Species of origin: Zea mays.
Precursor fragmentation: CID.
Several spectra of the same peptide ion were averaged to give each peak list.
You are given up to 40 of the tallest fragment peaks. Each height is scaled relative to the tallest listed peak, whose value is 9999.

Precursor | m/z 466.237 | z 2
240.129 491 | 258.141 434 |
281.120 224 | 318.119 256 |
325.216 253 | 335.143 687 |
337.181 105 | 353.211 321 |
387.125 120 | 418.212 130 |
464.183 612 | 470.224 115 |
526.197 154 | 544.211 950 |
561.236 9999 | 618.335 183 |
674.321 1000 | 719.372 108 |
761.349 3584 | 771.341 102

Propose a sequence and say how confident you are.
GLSIPEC[+57.0215]R
Reliability: 0.99
Could also be: nothing close

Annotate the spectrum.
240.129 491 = b(3)-H2O | 258.141 434 = b(3) |
281.120 224 = y(4) 2+ | 318.119 256 = y(2)-NH3 |
325.216 253 = ? | 335.143 687 = y(2) |
337.181 105 = ? | 353.211 321 = b(4)-H2O |
387.125 120 = internal-PEC[+57.0215] | 418.212 130 = ? |
464.183 612 = y(3) | 470.224 115 = ? |
526.197 154 = ? | 544.211 950 = y(4)-NH3 |
561.236 9999 = y(4) | 618.335 183 = ? |
674.321 1000 = y(5) | 719.372 108 = ? |
761.349 3584 = y(6) | 771.341 102 = ?